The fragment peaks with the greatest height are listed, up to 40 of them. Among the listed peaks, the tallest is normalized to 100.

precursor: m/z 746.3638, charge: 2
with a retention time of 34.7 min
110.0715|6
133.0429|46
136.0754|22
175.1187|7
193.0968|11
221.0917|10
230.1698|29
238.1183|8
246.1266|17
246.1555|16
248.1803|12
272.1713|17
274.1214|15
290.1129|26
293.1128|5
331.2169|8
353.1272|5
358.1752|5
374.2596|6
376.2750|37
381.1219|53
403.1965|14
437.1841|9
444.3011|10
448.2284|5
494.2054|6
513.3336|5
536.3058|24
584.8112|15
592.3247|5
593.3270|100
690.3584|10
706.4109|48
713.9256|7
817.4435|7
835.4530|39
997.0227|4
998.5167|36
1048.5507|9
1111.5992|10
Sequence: GYC(+57.02)LYELGC(+57.02)K(+229.16) (high, 99%)
PTMs: carbamidomethylation on C3, carbamidomethylation on C9 and a TMT 6/10/11-plex tag on K10; Intensity explained: 73%; Backbone bonds with an ion: 8 of 9; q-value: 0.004; Measured neutral mass: 1490.713 Da; Order not fixed by the main ion series: G1-Y2
Peak labels:
  133.0429 imm C(cam)
  136.0754 imm Y
  193.0968 a_2
  221.0917 b_2
  230.1698 intact tag
  246.1266 internal C(+57.02)L-CO
  274.1214 internal C(+57.02)L
  293.1128 internal YE
  353.1272 a_3
  376.2750 y_1
  381.1219 b_3
  437.1841 internal YC(+57.02)L
  494.2054 b_4
  536.3058 y_2
  593.3270 y_3
  706.4109 y_4
  817.4435 y_5-H2O
  835.4530 y_5
  998.5167 y_6
  1111.5992 y_7

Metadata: Organism(s): Oceanidesulfovibrio marinus. Recorded for this sample: run type: fraction series; strain: CS1; material: cells. Enzyme used for proteolysis: trypsin. Instrument = Q Exactive Plus; fragmentation = HCD.